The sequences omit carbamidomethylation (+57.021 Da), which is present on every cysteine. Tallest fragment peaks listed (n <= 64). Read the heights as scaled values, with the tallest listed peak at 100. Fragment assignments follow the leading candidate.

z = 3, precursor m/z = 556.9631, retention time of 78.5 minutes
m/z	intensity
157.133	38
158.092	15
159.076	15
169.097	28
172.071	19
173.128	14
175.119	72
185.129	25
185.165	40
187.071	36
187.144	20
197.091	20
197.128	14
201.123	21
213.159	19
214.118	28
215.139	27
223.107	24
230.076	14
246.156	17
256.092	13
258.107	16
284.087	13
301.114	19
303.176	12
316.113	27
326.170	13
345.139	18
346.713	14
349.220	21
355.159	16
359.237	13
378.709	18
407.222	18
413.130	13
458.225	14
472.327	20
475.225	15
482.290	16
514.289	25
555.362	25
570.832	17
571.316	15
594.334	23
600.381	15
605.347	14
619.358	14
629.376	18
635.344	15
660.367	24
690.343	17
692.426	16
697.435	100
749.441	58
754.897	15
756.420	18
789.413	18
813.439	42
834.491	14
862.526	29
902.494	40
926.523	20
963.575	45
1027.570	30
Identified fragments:
| m/z | ion |
|---|---|
| 175.12 | y1 +R |
| 246.16 | y2 +A |
| 359.24 | y3 +I |
| 472.33 | y4 +I |
| 619.36 | y5 +M[Oxidation] |
| 756.42 | y6 +H |
| 378.71 | y6²⁺ |
| 813.44 | y7 +G |
| 407.22 | y7²⁺ |
| 926.52 | y8 +L |
| 1027.57 | y9 +T |
| 514.29 | y9²⁺ |
| 570.83 | y10²⁺ +I |
| 635.34 | y11²⁺ +E |
| 214.12 | b2 +VN |
| 158.09 | y1-NH3 |
| 555.36 | y5-CH4SO |
| 346.71 | y6-CH4SO²⁺ |
| 749.44 | y7-CH4SO |
| 862.53 | y8-CH4SO |
| 963.58 | y9-CH4SO |
| 482.29 | y9-CH4SO²⁺ |
| 197.09 | b2-NH3 |
| 301.11 | internal NGE |
| 316.11 | internal GEE |
Top candidate: VNGEEITLGHM[Oxidation]IIAR (confidence 0.99)
Modified residues: oxidation on M11 | Chemical formula: C71H121N21O23S | Intensity explained: 43% | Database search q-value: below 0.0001 | Protein: Parvulin-like PPIase (SPO0058, Q5LWL7) | Precursor neutral mass: 1667.867 Da | Order not shown by the fragments: V1-N2, G3-E4

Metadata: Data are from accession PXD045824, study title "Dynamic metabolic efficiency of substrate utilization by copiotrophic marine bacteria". Organisms in this study: Alteromonas macleodii and Ruegeria pomeroyi DSS-3. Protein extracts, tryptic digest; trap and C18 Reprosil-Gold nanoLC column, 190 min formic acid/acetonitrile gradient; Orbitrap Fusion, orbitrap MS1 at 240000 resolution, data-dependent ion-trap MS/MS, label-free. Sample conditions: strain: DSS-3; material: cells; medium: acetate. The digestion used trypsin. Acquired on Orbitrap Fusion.